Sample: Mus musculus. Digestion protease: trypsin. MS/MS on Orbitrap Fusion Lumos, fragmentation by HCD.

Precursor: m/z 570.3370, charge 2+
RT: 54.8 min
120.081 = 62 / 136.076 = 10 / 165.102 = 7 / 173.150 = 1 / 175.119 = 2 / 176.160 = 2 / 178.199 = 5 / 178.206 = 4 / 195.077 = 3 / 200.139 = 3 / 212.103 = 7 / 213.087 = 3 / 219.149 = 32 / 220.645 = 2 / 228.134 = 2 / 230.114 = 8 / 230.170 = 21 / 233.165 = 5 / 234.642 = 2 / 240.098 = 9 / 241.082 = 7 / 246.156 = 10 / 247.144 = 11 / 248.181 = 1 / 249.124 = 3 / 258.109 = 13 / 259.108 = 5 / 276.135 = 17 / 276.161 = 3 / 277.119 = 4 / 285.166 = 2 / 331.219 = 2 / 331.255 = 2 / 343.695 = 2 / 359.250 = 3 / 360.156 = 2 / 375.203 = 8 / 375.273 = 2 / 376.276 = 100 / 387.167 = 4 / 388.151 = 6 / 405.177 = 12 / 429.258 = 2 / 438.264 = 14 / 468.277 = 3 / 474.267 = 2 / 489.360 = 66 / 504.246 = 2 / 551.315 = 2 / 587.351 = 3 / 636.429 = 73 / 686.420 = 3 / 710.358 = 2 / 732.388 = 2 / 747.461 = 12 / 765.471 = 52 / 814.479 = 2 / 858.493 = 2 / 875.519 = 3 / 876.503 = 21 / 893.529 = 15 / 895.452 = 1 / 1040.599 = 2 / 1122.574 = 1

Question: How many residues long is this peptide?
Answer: Residues: 7.

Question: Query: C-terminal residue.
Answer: K, that is, lysine.

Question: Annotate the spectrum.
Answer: 376.276 y1; 489.360 y2; 636.429 y3; 765.471 y4; 893.529 y5; 1040.599 y6; 247.144 b2; 375.203 b3; 504.246 b4; 359.250 y1-NH3; 747.461 y4-H2O; 875.519 y5-H2O; 876.503 y5-NH3; 438.264 y5-H2O 2+; 219.149 a2; 230.114 internal QE-CO; 240.098 internal QE-H2O; 249.124 internal EF-CO; 258.109 internal QE; 259.108 internal EF-H2O; 276.135 internal FQ; 277.119 internal EF; 387.167 internal FQE-H2O; 405.177 internal FQE; 120.081 imm F; 230.170 whole tag

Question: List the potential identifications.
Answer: VFQEFIK(+229.16) (confidence 99%)

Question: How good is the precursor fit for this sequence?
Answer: We calculate m/z 570.3367, so the error is +0.4 ppm.

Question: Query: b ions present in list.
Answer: b2, b3 and b4.

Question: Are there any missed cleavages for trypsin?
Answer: None were missed.

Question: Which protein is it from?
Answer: Annexin A6 (Anxa6, P14824), residues 562 to 568.